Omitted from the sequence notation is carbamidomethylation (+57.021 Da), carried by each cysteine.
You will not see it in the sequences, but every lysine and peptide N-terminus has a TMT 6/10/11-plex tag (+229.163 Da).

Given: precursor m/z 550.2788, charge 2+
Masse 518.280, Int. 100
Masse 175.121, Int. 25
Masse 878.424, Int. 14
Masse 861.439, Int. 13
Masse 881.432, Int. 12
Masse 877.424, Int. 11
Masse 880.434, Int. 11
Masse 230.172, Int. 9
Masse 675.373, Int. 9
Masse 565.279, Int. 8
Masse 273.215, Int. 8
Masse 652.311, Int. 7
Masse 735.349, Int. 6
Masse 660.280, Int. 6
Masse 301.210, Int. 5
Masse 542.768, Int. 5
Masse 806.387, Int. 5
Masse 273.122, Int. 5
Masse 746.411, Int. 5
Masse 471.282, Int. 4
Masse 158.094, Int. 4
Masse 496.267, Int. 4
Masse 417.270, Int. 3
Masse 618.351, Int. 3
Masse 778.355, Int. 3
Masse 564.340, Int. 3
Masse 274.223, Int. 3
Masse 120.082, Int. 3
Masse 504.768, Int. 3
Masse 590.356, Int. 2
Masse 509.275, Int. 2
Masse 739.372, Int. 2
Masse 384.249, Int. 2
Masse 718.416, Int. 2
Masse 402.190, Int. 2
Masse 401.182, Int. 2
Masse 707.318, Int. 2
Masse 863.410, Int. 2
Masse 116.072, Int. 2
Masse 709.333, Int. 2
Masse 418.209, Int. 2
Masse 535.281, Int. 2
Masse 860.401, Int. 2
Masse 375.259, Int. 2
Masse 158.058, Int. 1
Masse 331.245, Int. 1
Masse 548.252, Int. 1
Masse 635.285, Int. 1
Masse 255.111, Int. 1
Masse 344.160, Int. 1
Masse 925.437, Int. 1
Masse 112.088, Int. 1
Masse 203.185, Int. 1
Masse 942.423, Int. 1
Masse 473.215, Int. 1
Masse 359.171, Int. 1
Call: AM(+15.99)SFGADR (0.99)
Calculated monoisotopic mass: 1098.5331 Da
Mass error: +9.1 ppm
Matched intensity: 68%
Cleavages seen: 6 of 7
From protein: Electron transfer flavoprotein small subunit (Dhaf_2776, B8FX81)
Residues: 73-80
Observed mass: 1098.543 Da
Labelled peaks:
112.09: immonium R-NH3
120.08: immonium F
158.09: y1-NH3
175.12: y1
230.17: whole tag
273.12: y2-NH3
273.22: a1
301.21: b1
344.16: y3-NH3
384.25: b2-CH4SO
401.18: y4-NH3
418.21: y4
471.28: b3-CH4SO
518.28: precursor-CH4SO^2
535.28: b3
548.25: y5-NH3
565.28: y5
618.35: b4-CH4SO
635.29: y6-NH3
652.31: y6
675.37: b5-CH4SO
735.35: y7-CH4SO
739.37: b5
746.41: b6-CH4SO
861.44: b7-CH4SO
925.44: b7

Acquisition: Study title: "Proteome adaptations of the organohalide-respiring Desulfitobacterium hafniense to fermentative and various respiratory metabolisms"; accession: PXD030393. Species sampled: Desulfitobacterium hafniense DCB-2. Experimental condition: strain: DCB-2; material: cells; extract: OFF-Gel peptide fraction; fraction: 04. The protease here was trypsin. Instrument: Orbitrap Fusion Lumos (fragmentation by HCD).